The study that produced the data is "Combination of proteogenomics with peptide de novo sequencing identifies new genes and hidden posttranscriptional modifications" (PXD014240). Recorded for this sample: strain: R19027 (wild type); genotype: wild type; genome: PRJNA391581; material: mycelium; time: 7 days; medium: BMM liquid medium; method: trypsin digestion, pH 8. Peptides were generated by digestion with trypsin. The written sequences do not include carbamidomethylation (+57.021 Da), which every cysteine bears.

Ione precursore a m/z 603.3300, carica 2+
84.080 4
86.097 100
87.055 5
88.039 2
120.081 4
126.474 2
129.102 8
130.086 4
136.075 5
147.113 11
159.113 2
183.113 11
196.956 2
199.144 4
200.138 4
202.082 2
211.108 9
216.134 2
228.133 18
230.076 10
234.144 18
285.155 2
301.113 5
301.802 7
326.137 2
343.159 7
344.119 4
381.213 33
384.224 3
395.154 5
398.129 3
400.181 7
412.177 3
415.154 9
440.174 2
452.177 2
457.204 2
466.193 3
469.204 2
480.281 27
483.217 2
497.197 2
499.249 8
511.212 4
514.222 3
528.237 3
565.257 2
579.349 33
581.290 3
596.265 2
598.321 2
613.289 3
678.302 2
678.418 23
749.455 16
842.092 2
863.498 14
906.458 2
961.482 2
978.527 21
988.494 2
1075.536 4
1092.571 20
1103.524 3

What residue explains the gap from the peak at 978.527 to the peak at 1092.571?
The gap equals 114.044 and corresponds to asparagine (N), which has a residue mass of 114.043.

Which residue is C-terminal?
Lysine (K)

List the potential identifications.
INDNAVVVFSK - firm

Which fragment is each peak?
86.097	immonium L/I
579.349	y5
381.213	y3
480.281	y4
678.418	y6
978.527	y9
1092.571	y10
228.133	b2
234.144	y2
749.455	y7
863.498	y8
147.113	y1
230.076	internal ND
211.108	b2-17
415.154	internal NDNA
129.102	y1-18
400.181	internal DNAV
343.159	b3
301.113	internal DNA
87.055	immonium N
511.212	b5-17
199.144	internal VV
344.119	internal NDN
120.081	immonium F
130.086	y1-17
200.138	a2
1075.536	y10-17
84.080	immonium K-17
384.224	internal NAVV
528.237	b5
285.155	internal NAV
216.134	y2-18
440.174	b4-17
88.039	immonium D
202.082	internal ND-28
326.137	b3-17
457.204	b4

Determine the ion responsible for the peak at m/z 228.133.
The ion observed at m/z 228.133 is b2. It represents the first 2 residues (IN), charge 1+.

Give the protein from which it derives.
Glutaredoxin domain-containing protein (SMACR_03922, A0A8S9A1F4), residues 100 to 110.

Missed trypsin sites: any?
Zero missed sites.